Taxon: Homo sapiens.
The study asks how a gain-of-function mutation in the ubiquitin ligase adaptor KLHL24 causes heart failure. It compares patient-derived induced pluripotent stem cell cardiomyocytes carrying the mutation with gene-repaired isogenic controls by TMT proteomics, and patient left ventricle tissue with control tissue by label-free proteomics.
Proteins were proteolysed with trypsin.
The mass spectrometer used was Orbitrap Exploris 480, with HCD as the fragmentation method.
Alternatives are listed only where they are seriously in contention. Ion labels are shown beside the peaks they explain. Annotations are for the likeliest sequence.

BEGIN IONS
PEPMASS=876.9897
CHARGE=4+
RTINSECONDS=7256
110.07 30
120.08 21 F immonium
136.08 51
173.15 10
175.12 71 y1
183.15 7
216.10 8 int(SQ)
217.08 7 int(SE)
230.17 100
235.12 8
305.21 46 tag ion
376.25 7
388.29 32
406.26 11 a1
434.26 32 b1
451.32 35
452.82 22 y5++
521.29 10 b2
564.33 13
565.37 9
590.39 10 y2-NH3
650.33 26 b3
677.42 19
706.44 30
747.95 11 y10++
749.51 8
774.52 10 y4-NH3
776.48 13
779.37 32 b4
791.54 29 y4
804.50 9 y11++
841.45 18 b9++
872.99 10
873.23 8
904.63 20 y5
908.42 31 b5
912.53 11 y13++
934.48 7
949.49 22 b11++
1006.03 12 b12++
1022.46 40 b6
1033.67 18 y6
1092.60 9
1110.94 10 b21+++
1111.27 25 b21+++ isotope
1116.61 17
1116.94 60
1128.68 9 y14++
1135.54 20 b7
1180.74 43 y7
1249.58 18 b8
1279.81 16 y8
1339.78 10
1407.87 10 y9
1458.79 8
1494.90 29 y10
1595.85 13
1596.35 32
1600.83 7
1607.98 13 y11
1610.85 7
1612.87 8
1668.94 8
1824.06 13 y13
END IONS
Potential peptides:
  [TMTpro]-ESEEENLNK[TMTpro]SEISQVFEIALK[TMTpro]R 99%
Mods: a TMTpro tag on the N-terminus, a TMTpro tag on K9 and a TMTpro tag on K21
Elemental formula: C135[13C]21H257N33[15N]6O50
Error: +0.1 ppm
Backbone bonds with an ion: 18 of 21
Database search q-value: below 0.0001
Protein match: Double-stranded RNA-binding protein Staufen homolog 1 (STAU1, O95793)
Residues: 175-196
Taxon: Homo sapiens
Stretches of unproven order: S10-E11, A19-K21